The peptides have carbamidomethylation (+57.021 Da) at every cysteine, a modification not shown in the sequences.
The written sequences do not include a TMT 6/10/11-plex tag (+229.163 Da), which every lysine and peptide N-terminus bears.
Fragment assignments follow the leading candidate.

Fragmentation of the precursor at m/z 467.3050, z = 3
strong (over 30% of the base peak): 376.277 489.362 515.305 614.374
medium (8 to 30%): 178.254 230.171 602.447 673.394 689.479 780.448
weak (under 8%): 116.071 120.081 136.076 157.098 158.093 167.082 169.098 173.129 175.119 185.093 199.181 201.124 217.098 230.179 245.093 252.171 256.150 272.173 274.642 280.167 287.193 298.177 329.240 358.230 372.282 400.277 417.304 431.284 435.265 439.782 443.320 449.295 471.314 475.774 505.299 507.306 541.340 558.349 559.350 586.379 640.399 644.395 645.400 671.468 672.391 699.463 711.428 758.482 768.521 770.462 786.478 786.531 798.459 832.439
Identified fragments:
- 157.098: internal-PS-CO
- 167.082: internal-PS-H2O
- 173.129: internal-SL-CO
- 185.093: internal-PS
- 201.124: internal-SL
- 230.171: tag ion
- 280.167: internal-PSL-H2O
- 287.193: b1
- 298.177: internal-PSL
- 372.282: a2
- 376.277: y1
- 400.277: b2
- 489.362: y2
- 515.305: b3
- 586.379: a4
- 602.447: y3
- 614.374: b4
- 671.468: y4-H2O
- 689.479: y4
- 711.428: b5
- 768.521: y5-H2O
- 770.462: a6
- 780.448: b6-H2O
- 786.531: y5
- 798.459: b6
Suggested sequence: GIDVPSLIK (99%)
Theoretical neutral mass: 1398.8852 Da
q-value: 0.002
Organism: Desulfitobacterium hafniense
Precursor neutral mass: 1398.893 Da
Termini: one end was not made by the enzyme
Order taken from the database: none

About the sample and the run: The biological material was derived from Desulfitobacterium hafniense DCB-2. The sample: strain: DCB-2; material: cells; extract: OFF-Gel peptide fraction; fraction: 06. Cleaved with trypsin. Data were collected with HCD fragmentation on Orbitrap Fusion Lumos.